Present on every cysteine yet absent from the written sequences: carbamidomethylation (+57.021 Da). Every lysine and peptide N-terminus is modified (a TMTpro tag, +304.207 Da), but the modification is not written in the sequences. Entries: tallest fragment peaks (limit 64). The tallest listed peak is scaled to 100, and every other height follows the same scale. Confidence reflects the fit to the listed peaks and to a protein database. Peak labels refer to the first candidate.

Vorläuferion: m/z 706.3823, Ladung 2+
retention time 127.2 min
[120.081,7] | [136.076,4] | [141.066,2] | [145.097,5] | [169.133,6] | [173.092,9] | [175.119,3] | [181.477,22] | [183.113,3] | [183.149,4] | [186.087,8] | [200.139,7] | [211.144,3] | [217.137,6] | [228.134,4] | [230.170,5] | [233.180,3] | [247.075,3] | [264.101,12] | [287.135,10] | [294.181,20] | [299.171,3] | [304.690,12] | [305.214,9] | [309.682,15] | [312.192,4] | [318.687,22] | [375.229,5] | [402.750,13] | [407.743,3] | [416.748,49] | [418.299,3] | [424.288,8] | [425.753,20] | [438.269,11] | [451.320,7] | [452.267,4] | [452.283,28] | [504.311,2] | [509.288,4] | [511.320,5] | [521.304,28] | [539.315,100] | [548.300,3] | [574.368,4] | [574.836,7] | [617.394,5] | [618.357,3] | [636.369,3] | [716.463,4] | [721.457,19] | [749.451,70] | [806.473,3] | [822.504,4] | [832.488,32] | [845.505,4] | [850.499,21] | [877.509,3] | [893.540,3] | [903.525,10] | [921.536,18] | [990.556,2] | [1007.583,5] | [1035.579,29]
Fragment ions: Imm-F = 120.08, internal-TA-28 = 145.10, internal-TA = 173.09, internal-PL-28 = 183.15, internal-AN = 186.09, internal-NL-28 = 200.14, internal-PL = 211.14, internal-NL = 228.13, y2-17 = 247.08, y2 = 264.10, internal-TAN = 287.14, internal-PLT-18 = 294.18, internal-ANL = 299.17, tag ion = 305.21, internal-PLT = 312.19, a1 = 424.29, b1 = 452.28, a2 = 511.32, b2-18 = 521.30, b2 = 539.32, b3-18 = 618.36, b3 = 636.37, a4 = 721.46, b4 = 749.45, a5 = 822.50, b5-18 = 832.49, b5 = 850.50, a6 = 893.54, b6-18 = 903.53, b6 = 921.54, a7 = 1007.58, b7 = 1035.58
Proposed peptide: FSPLTANLMN (confidence 99%)
Elemental formula: C57[13C]7H103N13[15N]2O18S
Precursor error: -0.1 ppm
Explained intensity: 66%
Protein match: ATP synthase peripheral stalk subunit OSCP, mitochondrial (Atp5po, Q9DB20)
Species: Mus musculus
Cleavage: one end was not made by the enzyme
Residues whose order the peaks leave open: M9-N10

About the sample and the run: Species listed for the study: Homo sapiens and Mus musculus. Experimental condition: run type: fraction series; material: hippocampus; tmt channels: wild type and Crbn knockout mice (4 each); fraction: 4. Proteolytic enzyme: trypsin. Run on Orbitrap Eclipse, fragmented with HCD.